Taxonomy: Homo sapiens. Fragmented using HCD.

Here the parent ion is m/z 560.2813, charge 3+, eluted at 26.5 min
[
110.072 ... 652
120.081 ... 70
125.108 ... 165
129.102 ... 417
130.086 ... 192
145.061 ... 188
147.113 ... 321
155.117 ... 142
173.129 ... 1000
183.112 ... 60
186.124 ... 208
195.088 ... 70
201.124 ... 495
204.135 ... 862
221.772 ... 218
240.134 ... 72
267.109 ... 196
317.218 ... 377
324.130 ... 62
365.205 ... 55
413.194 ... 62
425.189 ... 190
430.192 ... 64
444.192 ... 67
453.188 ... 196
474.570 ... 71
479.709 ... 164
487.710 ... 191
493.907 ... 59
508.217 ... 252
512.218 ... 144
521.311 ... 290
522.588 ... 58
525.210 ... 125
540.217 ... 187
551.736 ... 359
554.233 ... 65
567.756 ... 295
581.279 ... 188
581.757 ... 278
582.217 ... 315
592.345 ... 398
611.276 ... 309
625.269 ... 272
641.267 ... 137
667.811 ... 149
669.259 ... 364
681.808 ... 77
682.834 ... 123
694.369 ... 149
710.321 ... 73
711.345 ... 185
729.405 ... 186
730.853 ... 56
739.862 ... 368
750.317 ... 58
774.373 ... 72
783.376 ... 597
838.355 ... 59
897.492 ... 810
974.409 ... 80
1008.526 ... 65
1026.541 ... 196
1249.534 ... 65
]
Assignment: LSGGGSGHEPAHAGFIGK (confident, 99%)
Elemental formula: C73H111N23O23
Calculated mass: 1677.8223 Da
Error: -0.1 ppm
Explained intensity: 64%
Source protein: Triokinase/FMN cyclase (TKFC, Q3LXA3)
Protein positions: 52-69
Taxon: Homo sapiens
Measured neutral mass: 1677.822 Da
Peak assignments: 110.072: Imm-H | 120.081: Imm-F | 129.102: y1-H2O | 130.086: y1-NH3 | 145.061: int SG | 147.113: y1 | 173.129: a2 | 183.112: b2-H2O | 186.124: y2-H2O | 195.088: int GH | 201.124: b2 | 204.135: y2 | 240.134: b3-H2O | 267.109: int HE | 317.218: y3 | 324.130: int GHE | 365.205: y7^2+ | 413.194: int HAGF | 474.570: y15^3+ | 521.311: y5 | 522.588: y17^3+ | 581.279: int PAHAGF | 592.345: y6 | 681.808: b15^2+ | 682.834: y14^2+ | 711.345: y15^2+ | 729.405: y7 | 730.853: y16-H2O^2+ | 739.862: y16^2+ | 774.373: y17-H2O^2+ | 783.376: y17^2+ | 897.492: y9 | 1008.526: y10-H2O | 1026.541: y10